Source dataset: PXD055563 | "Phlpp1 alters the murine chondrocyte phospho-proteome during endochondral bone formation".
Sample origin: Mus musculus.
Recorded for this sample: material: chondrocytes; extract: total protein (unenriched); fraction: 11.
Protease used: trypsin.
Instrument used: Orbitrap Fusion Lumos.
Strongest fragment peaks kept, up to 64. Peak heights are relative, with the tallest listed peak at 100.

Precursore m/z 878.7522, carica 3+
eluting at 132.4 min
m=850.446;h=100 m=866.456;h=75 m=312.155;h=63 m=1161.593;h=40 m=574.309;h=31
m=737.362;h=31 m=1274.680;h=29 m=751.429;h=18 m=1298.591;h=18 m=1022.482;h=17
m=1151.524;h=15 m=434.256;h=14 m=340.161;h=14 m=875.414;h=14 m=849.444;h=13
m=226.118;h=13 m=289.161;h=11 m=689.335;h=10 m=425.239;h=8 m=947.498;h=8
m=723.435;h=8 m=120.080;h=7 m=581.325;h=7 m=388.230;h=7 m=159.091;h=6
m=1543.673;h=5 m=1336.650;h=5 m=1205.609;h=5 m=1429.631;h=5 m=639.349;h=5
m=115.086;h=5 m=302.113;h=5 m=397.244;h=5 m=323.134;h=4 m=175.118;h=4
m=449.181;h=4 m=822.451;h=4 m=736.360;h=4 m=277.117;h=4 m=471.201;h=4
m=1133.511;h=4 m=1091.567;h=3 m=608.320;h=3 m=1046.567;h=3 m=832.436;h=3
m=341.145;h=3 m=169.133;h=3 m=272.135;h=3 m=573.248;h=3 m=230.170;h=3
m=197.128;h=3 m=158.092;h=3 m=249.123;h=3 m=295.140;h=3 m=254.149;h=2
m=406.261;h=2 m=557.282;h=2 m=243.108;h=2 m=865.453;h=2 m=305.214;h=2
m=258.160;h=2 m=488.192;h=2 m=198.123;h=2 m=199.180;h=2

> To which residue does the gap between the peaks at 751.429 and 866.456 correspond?
The separation is 115.027, consistent with aspartate (D) at residue mass 115.027.

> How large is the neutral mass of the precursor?
Neutral mass = 3 × (m/z − 1.00728) = 2633.235 Da.

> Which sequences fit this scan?
[TMTpro]-EFGIDPQNMFEFWDWVGGR
Conf.: confident

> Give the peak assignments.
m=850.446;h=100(?) m=866.456;h=75(b5) m=312.155;h=63(?) m=1161.593;h=40(?) m=574.309;h=31(y5)
m=737.362;h=31(?) m=1274.680;h=29(?) m=751.429;h=18(b4) m=1298.591;h=18(y10) m=1022.482;h=17(y8)
m=1151.524;h=15(y9) m=434.256;h=14(b1) m=340.161;h=14(internal PQN) m=875.414;h=14(y7) m=849.444;h=13(?)
m=226.118;h=13(internal PQ) m=289.161;h=11(y3) m=689.335;h=10(y6) m=425.239;h=8(?) m=947.498;h=8(?)
m=723.435;h=8(a4) m=120.080;h=7(immonium F) m=581.325;h=7(b2) m=388.230;h=7(y4) m=159.091;h=6(immonium W)
m=1543.673;h=5(y12) m=1336.650;h=5(b9) m=1205.609;h=5(b8) m=1429.631;h=5(y11) m=639.349;h=5(?)
m=115.086;h=5(?) m=302.113;h=5(internal WD) m=397.244;h=5(?) m=323.134;h=4(?) m=175.118;h=4(y1)
m=449.181;h=4(internal FWD) m=822.451;h=4(?) m=736.360;h=4(?) m=277.117;h=4(internal FE) m=471.201;h=4(internal PQNM)
m=1133.511;h=4(y9-H2O) m=1091.567;h=3(b7) m=608.320;h=3(?) m=1046.567;h=3(?) m=832.436;h=3(?)
m=341.145;h=3(internal DPQ) m=169.133;h=3(?) m=272.135;h=3(y3-NH3) m=573.248;h=3(?) m=230.170;h=3(?)
m=197.128;h=3(?) m=158.092;h=3(y1-NH3) m=249.123;h=3(internal FE-CO) m=295.140;h=3(?) m=254.149;h=2(?)
m=406.261;h=2(a1) m=557.282;h=2(y5-NH3) m=243.108;h=2(internal QN) m=865.453;h=2(?) m=305.214;h=2(tag ion)
m=258.160;h=2(?) m=488.192;h=2(internal WDW) m=198.123;h=2(internal PQ-CO) m=199.180;h=2(?)